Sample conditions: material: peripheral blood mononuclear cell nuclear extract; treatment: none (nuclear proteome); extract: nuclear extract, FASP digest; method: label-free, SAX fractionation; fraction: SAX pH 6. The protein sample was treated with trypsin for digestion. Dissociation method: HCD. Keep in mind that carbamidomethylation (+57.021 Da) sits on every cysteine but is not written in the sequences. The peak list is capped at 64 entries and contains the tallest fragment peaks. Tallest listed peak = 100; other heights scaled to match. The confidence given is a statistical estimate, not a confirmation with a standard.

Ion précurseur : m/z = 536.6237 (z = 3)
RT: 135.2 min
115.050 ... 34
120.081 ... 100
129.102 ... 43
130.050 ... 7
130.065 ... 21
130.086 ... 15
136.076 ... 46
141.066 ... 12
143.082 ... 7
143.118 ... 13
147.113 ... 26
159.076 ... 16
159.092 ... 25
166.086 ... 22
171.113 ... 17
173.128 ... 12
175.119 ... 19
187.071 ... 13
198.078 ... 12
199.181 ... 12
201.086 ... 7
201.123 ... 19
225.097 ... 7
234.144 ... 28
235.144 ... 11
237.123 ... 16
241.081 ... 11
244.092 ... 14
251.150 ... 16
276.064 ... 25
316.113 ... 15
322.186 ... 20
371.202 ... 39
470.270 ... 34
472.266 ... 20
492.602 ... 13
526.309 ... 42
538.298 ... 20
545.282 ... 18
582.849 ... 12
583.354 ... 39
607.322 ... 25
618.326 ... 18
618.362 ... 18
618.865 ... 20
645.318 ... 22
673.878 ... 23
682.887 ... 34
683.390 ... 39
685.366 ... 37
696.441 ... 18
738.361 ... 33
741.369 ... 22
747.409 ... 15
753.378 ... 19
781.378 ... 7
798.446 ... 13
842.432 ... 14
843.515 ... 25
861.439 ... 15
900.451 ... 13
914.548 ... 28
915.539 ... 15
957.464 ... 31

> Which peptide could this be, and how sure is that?
GGEEALHAFLLVHSK [very strong, 99%]

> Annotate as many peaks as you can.
115.05: b2; 120.08: F immonium; 129.10: y1-H2O; 130.09: y1-NH3; 147.11: y1; 234.14: y2; 244.09: b3; 316.11: internal GEE; 322.19: internal ALH; 371.20: y3; 470.27: y4; 526.31: y9^2; 582.85: y10^2; 583.35: y5; 618.36: y11^2; 618.87: y11^2+i; 673.88: y12-H2O^2; 682.89: y12^2; 683.39: y12^2+i; 696.44: y6; 747.41: y13^2; 843.52: y7; 914.55: y8

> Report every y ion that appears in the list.
y1, y2, y3, y4, y5, y6, y7, y8, y9, y10, y11, y12 and y13.

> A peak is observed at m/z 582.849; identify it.
m/z 582.849 is due to y10^2, that is, the last 10 residues (LHAFLLVHSK), charge 2+.

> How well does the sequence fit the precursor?
The mass error is +1.6 ppm, as the calculated m/z is 536.6229.